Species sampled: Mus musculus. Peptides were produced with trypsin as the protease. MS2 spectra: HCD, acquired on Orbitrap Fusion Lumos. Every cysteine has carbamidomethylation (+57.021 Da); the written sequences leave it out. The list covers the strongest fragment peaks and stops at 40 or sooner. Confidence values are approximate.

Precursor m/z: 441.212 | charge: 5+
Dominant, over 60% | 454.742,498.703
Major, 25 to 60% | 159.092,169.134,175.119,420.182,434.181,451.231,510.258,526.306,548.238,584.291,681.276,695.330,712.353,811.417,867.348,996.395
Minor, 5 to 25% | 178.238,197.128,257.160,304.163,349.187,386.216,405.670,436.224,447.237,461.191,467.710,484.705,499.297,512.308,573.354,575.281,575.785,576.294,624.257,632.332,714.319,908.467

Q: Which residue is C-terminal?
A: Lysine, symbol K.

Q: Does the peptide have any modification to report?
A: No, there is none to report.

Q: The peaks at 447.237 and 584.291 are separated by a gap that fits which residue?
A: Peak-to-peak difference 137.054; matches histidine (H), residue mass 137.059.

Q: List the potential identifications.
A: DAHHYGWEVAQPVQHNWK
Estimated confidence: 99%

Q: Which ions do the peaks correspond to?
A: y3+ at 447.237 | y4+ at 584.291 | y5+ at 712.353 | y6+ at 811.417 | y7+ at 908.467 | y7++ at 454.742 | b4+ at 461.191 | b5+ at 624.257 | b6+ at 681.276 | b7+ at 867.348 | b7++ at 434.181 | b8+ at 996.395 | b8++ at 498.703 | b9++ at 548.238 | y5-NH3+ at 695.330 | y8-NH3++ at 510.258 | int PV-CO at 169.134 | int PV at 197.128 | immonium W at 159.092

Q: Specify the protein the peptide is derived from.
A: Thioredoxin reductase 2, mitochondrial (Txnrd2, Q9JLT4), residues 109 to 126.